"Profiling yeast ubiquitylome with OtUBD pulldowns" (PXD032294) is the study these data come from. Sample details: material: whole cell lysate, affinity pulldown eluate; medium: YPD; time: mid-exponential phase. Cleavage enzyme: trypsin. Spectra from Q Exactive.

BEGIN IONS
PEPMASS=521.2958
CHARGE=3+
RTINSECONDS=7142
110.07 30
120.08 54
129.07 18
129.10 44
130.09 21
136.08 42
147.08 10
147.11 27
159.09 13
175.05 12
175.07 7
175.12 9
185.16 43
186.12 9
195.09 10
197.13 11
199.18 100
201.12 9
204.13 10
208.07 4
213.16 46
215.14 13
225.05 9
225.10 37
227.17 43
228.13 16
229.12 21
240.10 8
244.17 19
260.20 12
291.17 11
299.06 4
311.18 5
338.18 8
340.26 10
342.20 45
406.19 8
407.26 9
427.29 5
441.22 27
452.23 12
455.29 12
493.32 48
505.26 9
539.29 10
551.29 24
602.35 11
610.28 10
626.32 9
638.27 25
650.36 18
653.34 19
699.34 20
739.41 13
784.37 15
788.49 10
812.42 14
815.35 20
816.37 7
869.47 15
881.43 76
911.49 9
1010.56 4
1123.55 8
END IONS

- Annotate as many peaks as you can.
  - y1, 147.11
- y2, 244.17
- y5, 539.29
- y6, 653.34
- y7, 784.37
- y8, 881.43
- y8^2+, 441.22
- y10, 1123.55
- b2, 227.17
- b3, 340.26
- y1-H2O, 129.10
- y1-NH3, 130.09
- a2, 199.18
- LVE internal, 342.20
- ILVE internal, 455.29
- PMNTGH internal, 638.27
- imm H, 110.07

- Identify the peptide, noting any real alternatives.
  LILVEIPMNTGHPK (99%)

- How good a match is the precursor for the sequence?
  The m/z calculates to 521.2972, so the error is -2.7 ppm.